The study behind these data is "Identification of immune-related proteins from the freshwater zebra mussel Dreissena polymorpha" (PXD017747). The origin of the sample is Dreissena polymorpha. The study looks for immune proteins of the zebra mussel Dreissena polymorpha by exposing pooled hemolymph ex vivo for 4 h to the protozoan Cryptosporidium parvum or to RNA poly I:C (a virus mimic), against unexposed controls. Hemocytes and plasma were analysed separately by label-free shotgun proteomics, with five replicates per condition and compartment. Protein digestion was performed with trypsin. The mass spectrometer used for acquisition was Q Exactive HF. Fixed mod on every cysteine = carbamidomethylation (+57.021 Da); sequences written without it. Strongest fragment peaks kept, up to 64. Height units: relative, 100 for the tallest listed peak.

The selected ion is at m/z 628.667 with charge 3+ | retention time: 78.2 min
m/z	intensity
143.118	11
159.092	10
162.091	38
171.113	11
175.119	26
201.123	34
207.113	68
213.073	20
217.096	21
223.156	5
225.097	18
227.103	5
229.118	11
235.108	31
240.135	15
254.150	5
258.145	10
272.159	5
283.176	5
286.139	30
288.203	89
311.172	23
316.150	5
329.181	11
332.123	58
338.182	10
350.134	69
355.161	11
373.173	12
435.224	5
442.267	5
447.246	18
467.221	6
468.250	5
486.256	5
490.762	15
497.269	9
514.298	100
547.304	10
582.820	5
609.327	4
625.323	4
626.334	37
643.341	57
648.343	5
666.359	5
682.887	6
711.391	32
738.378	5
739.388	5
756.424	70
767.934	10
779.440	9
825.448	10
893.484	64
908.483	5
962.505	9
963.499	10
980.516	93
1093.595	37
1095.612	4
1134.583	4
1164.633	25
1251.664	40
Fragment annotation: {"143.118": "internal LG-CO", "171.113": "internal LG", "175.119": "y1", "201.123": "internal LS", "207.113": "a2", "217.096": "b2-H2O", "225.097": "internal SH", "227.103": "internal EP", "229.118": "internal DL", "235.108": "b2", "240.135": "internal GLS-H2O", "254.150": "internal LSA-H2O", "258.145": "internal GLS", "272.159": "internal LSA", "286.139": "internal DLG", "288.203": "y2", "316.150": "internal SDL", "329.181": "internal GLSA", "332.123": "b3-H2O", "338.182": "internal LSH", "350.134": "b3", "373.173": "internal SDLG", "447.246": "y7++", "467.221": "internal SHIE", "490.762": "y8++", "497.269": "y4-NH3", "514.298": "y4", "547.304": "y9++", "582.820": "y10++", "626.334": "y11++", "643.341": "y5", "711.391": "y13++", "756.424": "y6", "767.934": "y14++", "825.448": "y15++", "893.484": "y7", "962.505": "y8-H2O", "980.516": "y8", "1093.595": "y9", "1164.633": "y10", "1251.664": "y11"}
Peptide: FSDLGLSALSHIEPEIR (very strong)
Molecular formula: C84H134N22O27
Calculated monoisotopic mass: 1882.9789 Da
Source protein: KY-like immunoglobulin-like domain-containing protein (DPMN_098605, A0A9D4LCH7)
Protein positions: 18-34
Protein's organism: Dreissena polymorpha
Measured neutral mass: 1882.979 Da